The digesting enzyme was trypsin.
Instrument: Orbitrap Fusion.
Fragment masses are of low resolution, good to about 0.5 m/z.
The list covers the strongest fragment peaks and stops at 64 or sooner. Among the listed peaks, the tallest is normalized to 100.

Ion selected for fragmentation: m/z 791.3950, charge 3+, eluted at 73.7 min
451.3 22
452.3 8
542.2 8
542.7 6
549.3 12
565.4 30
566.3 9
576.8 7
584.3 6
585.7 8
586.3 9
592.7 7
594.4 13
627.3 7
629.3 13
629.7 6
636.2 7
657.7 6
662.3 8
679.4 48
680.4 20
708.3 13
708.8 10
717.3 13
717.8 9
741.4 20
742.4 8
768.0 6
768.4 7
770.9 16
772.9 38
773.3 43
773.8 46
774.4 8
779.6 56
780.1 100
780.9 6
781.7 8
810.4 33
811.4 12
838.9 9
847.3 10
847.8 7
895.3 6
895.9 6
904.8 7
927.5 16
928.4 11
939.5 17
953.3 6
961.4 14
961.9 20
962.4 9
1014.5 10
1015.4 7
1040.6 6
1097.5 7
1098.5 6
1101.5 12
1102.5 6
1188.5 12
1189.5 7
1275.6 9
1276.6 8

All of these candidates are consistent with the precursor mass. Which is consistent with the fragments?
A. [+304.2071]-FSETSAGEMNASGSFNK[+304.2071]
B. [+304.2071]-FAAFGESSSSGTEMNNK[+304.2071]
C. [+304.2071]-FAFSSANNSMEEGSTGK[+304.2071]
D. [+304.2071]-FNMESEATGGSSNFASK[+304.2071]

Answer: B
Per candidate, the matched b and y ions number 6 for A, 19 for B, 3 for C and 7 for D.

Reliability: firm
Identified fragments:
451.3 → y(1)
565.4 → y(2)
679.4 → y(3)
810.4 → y(4)
939.5 → y(5)
1040.6 → y(6)
1097.5 → y(7)
549.3 → y(7)++
592.7 → y(8)++
636.2 → y(9)++
594.4 → b(3)
741.4 → b(4)
927.5 → b(6)
1014.5 → b(7)
1101.5 → b(8)
1188.5 → b(9)
1275.6 → b(10)
717.3 → b(12)++
781.7 → b(13)++
847.3 → b(14)++
961.9 → b(16)++
627.3 → y(9)-H2O++
629.3 → b(10)-H2O++
708.3 → b(12)-H2O++
773.3 → b(13)-H2O++
895.3 → b(15)-H2O++
566.3 → y(2) iso1
680.4 → y(3) iso1
742.4 → b(4) iso1
811.4 → y(4) iso1
928.4 → b(6) iso1
1015.4 → b(7) iso1
1098.5 → y(7) iso1
1102.5 → b(8) iso1
1189.5 → b(9) iso1
1276.6 → b(10) iso1